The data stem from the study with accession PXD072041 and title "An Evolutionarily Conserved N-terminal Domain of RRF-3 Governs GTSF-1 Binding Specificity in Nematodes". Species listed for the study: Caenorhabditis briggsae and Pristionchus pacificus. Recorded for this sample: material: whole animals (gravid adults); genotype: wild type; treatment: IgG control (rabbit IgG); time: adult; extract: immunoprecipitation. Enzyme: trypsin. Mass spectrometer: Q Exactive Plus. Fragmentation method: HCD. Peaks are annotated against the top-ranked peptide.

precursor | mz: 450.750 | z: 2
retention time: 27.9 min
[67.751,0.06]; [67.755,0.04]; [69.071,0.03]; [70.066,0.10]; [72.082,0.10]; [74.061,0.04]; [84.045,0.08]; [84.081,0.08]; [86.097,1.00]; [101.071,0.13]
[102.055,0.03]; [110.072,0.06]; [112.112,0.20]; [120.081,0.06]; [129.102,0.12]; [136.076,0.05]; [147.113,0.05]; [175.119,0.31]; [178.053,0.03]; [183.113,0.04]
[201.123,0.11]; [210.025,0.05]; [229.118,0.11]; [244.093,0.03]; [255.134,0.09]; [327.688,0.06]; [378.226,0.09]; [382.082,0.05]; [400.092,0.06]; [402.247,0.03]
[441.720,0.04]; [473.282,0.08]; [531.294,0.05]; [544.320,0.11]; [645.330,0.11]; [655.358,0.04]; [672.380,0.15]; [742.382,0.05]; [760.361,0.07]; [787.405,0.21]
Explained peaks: y1 +R (175.119) | y4 +NAI (473.282) | y5 +A (544.320) | y6 +Q (672.380) | y7 +D (787.405) | b2 +ID (229.118) | y6-NH3 (655.358) | a2 (201.123) | int. DQ (244.093) | Imm-Q-NH3 (84.045) | Imm-L/I (86.097) | Imm-Q (101.071)
Interpretation: IDQANAIR, probability 99%
Protein: Nmy-2 (WBGene00105754, A0A2A6CTD6); Protein positions: 943-950; Precursor neutral mass: 899.485 Da